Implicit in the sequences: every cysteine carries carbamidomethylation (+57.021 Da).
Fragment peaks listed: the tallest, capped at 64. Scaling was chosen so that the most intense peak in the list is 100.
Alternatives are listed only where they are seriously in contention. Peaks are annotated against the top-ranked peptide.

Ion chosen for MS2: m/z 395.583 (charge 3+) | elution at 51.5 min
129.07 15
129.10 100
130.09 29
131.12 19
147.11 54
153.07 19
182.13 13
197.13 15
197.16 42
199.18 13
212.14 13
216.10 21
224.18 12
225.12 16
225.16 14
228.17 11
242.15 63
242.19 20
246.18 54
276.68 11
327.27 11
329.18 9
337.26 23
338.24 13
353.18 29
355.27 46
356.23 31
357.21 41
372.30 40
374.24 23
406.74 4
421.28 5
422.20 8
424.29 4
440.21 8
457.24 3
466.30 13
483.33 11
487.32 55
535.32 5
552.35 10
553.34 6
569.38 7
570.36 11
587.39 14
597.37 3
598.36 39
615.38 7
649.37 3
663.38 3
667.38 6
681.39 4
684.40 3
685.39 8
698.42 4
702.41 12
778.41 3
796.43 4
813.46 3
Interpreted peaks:
  147.11 y1 +K
  246.18 y2 +V
  374.24 y3 +Q
  487.32 y4 +L
  615.38 y5 +Q
  702.41 y6 +S
  242.19 b2 +KL
  355.27 b3 +L
  483.33 b4 +Q
  570.36 b5 +S
  698.42 b6 +Q
  129.10 y1-H2O
  130.09 y1-NH3
  228.17 y2-H2O
  356.23 y3-H2O
  357.21 y3-NH3
  598.36 y5-NH3
  684.40 y6-H2O
  685.39 y6-NH3
  406.74 y7-H2O++
  224.18 b2-H2O
  225.16 b2-NH3
  337.26 b3-H2O
  338.24 b3-NH3
  466.30 b4-NH3
  552.35 b5-H2O
  553.34 b5-NH3
  276.68 b5-H2O++
  681.39 b6-NH3
  327.27 a3
  216.10 internal-QS
  242.15 internal-LQ
  329.18 internal-LQS
  457.24 internal-LQSQ
Best candidate: KLLQSQLQVK (confident)
Modified residues: none; Molecular formula: C53H97N15O15; Intensity explained: 71%; Backbone bonds with an ion: 8 of 9

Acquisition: The study's record names Homo sapiens and Mus musculus. Digestion of the proteins employed trypsin. MS instrument: Orbitrap Exploris 480.